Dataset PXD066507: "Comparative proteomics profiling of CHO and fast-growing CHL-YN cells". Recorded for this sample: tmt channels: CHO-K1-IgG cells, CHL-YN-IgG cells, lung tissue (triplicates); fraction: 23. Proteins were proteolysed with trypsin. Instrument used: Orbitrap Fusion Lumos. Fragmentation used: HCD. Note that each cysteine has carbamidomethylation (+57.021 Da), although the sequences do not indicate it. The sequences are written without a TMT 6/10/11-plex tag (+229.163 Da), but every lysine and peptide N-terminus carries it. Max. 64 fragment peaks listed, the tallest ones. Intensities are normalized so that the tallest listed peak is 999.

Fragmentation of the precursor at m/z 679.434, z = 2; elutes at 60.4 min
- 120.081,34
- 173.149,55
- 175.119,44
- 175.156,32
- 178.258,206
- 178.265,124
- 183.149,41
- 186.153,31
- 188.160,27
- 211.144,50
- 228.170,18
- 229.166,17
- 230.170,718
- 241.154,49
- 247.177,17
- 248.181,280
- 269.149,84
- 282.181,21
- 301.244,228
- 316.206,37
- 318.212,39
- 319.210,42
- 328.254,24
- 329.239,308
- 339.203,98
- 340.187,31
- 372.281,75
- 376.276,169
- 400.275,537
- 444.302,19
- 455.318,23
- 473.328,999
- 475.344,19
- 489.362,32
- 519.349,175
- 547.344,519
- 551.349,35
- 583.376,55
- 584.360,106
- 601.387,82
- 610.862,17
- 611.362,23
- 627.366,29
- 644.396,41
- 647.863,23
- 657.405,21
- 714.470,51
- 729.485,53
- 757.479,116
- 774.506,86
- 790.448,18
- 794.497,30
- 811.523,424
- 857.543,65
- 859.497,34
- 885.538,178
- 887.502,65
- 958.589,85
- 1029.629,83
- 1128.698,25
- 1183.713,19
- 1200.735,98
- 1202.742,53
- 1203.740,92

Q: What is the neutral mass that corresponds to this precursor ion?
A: Taking the proton mass 1.00728 off the m/z and then multiplying by 2 gives 1356.853 Da.

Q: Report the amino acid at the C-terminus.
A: K, that is, lysine.

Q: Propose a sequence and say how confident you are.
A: VAFPLQPK (secure)

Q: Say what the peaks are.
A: 120.08 = Imm-F, 183.15 = PL-CO internal, 211.14 = PL internal, 230.17 = cleaved tag, 301.24 = a(1)+, 329.24 = b(1)+, 339.20 = PLQ internal, 372.28 = a(2)+, 376.28 = y(1)+, 400.28 = b(2)+, 455.32 = y(2)-H2O+, 473.33 = y(2)+, 519.35 = a(3)+, 547.34 = b(3)+, 583.38 = y(3)-H2O+, 584.36 = y(3)-NH3+, 601.39 = y(3)+, 644.40 = b(4)+, 714.47 = y(4)+, 729.49 = a(5)+, 757.48 = b(5)+, 794.50 = y(5)-NH3+, 811.52 = y(5)+, 857.54 = a(6)+, 885.54 = b(6)+, 958.59 = y(6)+, 1029.63 = y(7)+

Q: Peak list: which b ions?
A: b1, b2, b3, b4, b5 and b6.

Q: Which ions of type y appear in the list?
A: y1, y2, y3, y4, y5, y6 and y7.

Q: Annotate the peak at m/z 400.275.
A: Ion b(2)+ is the peak at m/z 400.275: the first 2 residues (VA), charge 1+.